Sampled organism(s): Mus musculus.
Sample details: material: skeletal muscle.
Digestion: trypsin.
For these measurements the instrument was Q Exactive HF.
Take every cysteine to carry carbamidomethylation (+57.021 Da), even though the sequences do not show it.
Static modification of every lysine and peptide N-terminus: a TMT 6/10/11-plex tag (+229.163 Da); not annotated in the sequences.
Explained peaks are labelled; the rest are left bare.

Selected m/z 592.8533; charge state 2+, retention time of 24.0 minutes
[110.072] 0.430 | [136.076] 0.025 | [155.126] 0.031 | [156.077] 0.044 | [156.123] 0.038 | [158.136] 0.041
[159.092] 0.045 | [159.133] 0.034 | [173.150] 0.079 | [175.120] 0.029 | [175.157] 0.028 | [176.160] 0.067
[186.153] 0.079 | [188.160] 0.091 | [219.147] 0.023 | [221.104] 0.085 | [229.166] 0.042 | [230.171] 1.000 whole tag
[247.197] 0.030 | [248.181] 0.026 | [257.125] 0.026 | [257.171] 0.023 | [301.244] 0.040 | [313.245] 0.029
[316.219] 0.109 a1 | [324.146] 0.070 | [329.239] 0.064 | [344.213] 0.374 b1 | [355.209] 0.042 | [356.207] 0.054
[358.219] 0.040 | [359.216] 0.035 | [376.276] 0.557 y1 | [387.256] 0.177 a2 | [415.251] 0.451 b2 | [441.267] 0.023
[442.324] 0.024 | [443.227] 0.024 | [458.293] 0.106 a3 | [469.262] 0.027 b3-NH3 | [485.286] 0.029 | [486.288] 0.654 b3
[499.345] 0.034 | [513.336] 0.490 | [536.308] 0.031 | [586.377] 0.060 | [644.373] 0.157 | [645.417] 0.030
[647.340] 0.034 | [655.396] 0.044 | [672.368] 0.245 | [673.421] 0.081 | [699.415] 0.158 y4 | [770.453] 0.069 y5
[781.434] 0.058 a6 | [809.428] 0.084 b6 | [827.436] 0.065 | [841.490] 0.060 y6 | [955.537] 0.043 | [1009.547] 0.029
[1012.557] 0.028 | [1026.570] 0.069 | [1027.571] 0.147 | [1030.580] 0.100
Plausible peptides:
* NAAPPEK	80%